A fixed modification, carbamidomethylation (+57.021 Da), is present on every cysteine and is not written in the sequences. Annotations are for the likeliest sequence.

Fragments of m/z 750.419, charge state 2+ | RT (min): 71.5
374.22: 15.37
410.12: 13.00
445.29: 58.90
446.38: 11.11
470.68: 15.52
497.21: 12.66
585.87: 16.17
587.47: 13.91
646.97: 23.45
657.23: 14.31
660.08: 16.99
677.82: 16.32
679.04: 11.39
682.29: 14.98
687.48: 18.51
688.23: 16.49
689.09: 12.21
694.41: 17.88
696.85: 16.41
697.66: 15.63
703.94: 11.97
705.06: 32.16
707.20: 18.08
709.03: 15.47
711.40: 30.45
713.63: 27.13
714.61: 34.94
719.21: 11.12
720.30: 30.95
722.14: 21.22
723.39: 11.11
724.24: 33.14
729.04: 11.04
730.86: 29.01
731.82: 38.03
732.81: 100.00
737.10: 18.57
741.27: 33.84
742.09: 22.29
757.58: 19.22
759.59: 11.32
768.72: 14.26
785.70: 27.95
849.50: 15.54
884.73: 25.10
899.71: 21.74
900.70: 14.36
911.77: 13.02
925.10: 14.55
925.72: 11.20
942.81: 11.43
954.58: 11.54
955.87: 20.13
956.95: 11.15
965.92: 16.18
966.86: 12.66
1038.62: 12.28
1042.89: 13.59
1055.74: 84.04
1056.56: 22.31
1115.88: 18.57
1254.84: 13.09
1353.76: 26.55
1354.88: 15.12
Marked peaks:
1055.74  b10
445.29  y4
741.27  precursor-H2O++
785.70  y7
1353.76  b13
884.73  y8
1056.56  b10 iso1
955.87  y9
1115.88  y10
374.22  y3
1354.88  b13 iso1
1254.84  b12
1038.62  b10-NH3
942.81  b9
956.95  y9 iso1
446.38  y4 iso1
Plausible peptides:
1. AAELCAVNILAQVK (prob. 0.99)
Modified residues: only the fixed ones | Calculated mass: 1498.8177 Da | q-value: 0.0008

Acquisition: Proteolytic enzyme: trypsin. For these measurements the instrument was LTQ Orbitrap Elite. Fragment m/z values are accurate only to about 0.5.